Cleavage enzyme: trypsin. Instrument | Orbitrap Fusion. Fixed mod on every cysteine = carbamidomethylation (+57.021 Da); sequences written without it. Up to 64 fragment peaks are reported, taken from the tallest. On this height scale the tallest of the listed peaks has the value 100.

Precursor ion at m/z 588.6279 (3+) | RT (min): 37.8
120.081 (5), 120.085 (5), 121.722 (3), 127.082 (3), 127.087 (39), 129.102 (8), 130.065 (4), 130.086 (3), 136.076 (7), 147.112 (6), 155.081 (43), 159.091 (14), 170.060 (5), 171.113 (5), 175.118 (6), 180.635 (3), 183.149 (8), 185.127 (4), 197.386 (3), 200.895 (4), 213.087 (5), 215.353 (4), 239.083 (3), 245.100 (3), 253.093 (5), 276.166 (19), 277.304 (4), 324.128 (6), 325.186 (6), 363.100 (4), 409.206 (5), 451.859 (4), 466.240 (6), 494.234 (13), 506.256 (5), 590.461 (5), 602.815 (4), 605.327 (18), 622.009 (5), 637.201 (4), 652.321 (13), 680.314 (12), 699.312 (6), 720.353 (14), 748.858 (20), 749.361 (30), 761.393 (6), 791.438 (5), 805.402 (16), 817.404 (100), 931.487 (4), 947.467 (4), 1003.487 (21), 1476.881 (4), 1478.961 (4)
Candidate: GPLGLADHWPDVTETR (firm, 99%)
Modified residues: none
Calculated monoisotopic mass: 1762.8638 Da
Error: -1.1 ppm
Bonds covered: 10 of 15
Observed mass: 1762.862 Da
Order not shown by the fragments: G1-P2, L5-H8, T13-E14
Fragment assignments: 127.087 a2; 155.081 b2; 159.091 imm W; 171.113 int. LG; 175.118 y1; 185.127 int. LA; 213.087 int. PD; 253.093 int. DH; 276.166 y2; 324.128 int. ADH; 325.186 b4; 409.206 y7++; 506.256 y4; 605.327 y5; 720.353 y6; 748.858 y13++; 749.361 y13++ 13C; 761.393 b8; 805.402 y14++; 817.404 y7; 947.467 b9; 1003.487 y8